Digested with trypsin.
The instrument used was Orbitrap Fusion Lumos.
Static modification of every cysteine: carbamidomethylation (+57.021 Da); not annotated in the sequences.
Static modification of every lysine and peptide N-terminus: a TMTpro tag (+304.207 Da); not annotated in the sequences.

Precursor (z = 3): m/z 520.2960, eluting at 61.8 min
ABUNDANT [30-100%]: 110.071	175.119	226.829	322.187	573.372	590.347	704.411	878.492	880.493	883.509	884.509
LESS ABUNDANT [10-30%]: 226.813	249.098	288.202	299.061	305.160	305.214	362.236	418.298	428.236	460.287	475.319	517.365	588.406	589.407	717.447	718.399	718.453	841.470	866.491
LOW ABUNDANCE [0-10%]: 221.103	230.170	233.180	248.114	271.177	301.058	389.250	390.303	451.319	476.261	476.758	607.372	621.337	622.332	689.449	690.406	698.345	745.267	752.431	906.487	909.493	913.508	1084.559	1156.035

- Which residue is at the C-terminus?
  R (arginine).

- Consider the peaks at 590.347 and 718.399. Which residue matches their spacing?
  The residue mass of glutamine (Q) is 128.059, which matches the gap of 128.052.

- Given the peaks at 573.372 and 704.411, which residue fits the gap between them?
  Difference 131.039, in line with methionine (M) (residue mass 131.040).

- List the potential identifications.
  GIDQHMLATLR
Confidence: 0.99

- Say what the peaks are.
  110.071 -> H immonium, 175.119 -> y1, 271.177 -> y2-NH3, 288.202 -> y2, 305.214 -> intact tag, 362.236 -> b1, 389.250 -> y3, 428.236 -> b5++, 460.287 -> y4, 475.319 -> b2, 476.261 -> y8-H2O++, 476.758 -> y8-NH3++, 573.372 -> y5, 590.347 -> b3, 690.406 -> a4, 704.411 -> y6, 718.399 -> b4, 841.470 -> y7, 1084.559 -> y9

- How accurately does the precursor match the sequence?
  The computed m/z is 520.2947; the error is therefore +2.6 ppm.

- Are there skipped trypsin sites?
  Count: 0.

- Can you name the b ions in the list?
  b1, b2, b3, b4 and b5.